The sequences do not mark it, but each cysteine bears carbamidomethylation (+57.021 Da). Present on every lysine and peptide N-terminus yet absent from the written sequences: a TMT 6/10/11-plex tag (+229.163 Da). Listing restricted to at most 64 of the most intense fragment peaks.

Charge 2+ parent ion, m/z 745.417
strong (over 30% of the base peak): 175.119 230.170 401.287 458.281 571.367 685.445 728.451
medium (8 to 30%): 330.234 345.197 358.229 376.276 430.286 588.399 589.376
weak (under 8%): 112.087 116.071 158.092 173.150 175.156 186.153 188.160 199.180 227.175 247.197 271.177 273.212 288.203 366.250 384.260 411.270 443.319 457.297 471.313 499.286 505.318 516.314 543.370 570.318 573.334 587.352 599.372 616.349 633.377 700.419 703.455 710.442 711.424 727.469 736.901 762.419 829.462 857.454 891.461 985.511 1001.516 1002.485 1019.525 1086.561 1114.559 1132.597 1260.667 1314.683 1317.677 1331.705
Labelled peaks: 376.276 = y1, 505.318 = y2, 633.377 = y3, 762.419 = y4, 891.461 = y5, 1019.525 = y6, 1132.597 = y7, 358.229 = b1, 471.313 = b2, 599.372 = b3, 857.454 = b5, 985.511 = b6, 1114.559 = b7, 616.349 = y3-NH3, 1001.516 = y6-H2O, 1002.485 = y6-NH3, 330.234 = a1, 443.319 = a2, 829.462 = a5, 1086.561 = a7, 736.901 = precursor-NH3(2+), 230.170 = intact tag
Possible identities:
* QLQEEQEK [near certain]
Modifications: only the fixed ones | Cleavages seen: 7 of 7 | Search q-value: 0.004 | Species: Homo sapiens

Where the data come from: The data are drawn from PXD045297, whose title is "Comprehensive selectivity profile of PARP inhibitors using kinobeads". Material from Homo sapiens was analysed. The enzyme used for digestion was trypsin.